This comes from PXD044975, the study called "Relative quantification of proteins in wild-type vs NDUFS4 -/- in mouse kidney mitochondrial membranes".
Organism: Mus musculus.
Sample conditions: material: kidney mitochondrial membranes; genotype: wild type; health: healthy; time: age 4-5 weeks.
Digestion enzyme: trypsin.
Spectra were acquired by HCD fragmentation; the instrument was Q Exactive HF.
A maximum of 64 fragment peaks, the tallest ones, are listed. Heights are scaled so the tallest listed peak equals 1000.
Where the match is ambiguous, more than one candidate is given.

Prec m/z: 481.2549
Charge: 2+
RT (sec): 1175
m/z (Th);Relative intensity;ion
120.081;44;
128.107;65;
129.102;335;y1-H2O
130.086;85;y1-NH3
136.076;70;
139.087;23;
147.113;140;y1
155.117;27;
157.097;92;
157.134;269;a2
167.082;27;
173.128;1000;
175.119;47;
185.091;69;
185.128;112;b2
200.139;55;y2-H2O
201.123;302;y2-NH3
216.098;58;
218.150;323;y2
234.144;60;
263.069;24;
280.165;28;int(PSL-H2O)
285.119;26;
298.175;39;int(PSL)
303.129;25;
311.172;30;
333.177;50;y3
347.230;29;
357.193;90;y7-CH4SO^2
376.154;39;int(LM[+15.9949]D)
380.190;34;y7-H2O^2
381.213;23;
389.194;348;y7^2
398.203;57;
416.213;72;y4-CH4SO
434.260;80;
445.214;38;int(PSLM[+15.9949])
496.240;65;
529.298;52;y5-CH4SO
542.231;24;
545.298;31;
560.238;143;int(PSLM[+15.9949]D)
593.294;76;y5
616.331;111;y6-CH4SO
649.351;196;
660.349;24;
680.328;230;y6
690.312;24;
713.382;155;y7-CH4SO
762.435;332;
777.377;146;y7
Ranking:
  LAPSLM[+15.9949]DAK (0.99)
Theoretical neutral mass: 960.4950 Da; Mass error: +0.2 ppm; Share of listed intensity explained: 56%; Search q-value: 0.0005; Species: Mus musculus; Stretches of unproven order: L1-A2, L5-M6